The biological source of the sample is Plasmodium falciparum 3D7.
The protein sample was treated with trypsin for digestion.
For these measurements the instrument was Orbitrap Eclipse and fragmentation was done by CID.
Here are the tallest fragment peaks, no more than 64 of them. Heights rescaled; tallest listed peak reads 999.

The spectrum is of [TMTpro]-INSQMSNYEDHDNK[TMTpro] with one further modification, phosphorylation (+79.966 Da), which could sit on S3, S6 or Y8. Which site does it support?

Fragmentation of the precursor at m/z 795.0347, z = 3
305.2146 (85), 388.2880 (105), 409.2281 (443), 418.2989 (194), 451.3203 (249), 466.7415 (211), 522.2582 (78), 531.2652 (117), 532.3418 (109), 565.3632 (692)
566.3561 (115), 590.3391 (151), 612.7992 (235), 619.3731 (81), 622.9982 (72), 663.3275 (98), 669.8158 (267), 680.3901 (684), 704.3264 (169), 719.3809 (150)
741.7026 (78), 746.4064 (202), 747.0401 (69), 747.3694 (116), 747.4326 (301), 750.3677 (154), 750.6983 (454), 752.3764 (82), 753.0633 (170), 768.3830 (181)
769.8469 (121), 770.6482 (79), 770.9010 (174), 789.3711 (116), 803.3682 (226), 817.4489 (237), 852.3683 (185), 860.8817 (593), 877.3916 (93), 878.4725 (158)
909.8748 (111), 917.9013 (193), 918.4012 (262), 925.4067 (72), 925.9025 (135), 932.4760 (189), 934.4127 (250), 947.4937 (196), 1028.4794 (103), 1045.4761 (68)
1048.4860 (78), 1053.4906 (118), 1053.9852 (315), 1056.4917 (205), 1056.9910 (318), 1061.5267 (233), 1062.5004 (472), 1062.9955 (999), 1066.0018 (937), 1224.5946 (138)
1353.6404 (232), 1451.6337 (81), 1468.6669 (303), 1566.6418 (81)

The peptide is [TMTpro]-INSQMS[Phospho]NYEDHDNK[TMTpro], with the modification on S6. S6 fits y_7²⁺ at 612.7992, y_8²⁺ at 669.8158 and b_6 at 1045.4761; the alternative, Y8, fails to. A modification at S6 accounts for b_3 at 619.3731, b_4 at 747.4326 and b_5 at 878.4725, whereas one at S3 does not.

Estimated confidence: confident, 99%
Fragment matches:
cleaved tag 305.2146
y_4²⁺ 409.2281
b_1 418.2989
y_1 451.3203
y_5²⁺ 466.7415
y_6-H2O²⁺ 522.2582
y_6²⁺ 531.2652
b_2 532.3418
y_2 565.3632
y_7²⁺ 612.7992
b_3 619.3731
y_8²⁺ 669.8158
y_3 680.3901
y_9-H3PO4²⁺ 704.3264
b_4 747.4326
y_10-H3PO4²⁺ 769.8469
b_11-H3PO4²⁺ 803.3682
y_4 817.4489
b_12-H3PO4²⁺ 860.8817
y_12-H3PO4²⁺ 877.3916
b_5 878.4725
b_12²⁺ 909.8748
b_13-H3PO4²⁺ 917.9013
b_13-H3PO4²⁺+i 918.4012
y_5 932.4760
y_13-H3PO4²⁺ 934.4127
b_6-H3PO4 947.4937
b_6 1045.4761
y_6 1061.5267
b_9-H3PO4 1353.6404
b_9 1451.6337
b_10-H3PO4 1468.6669
b_10 1566.6418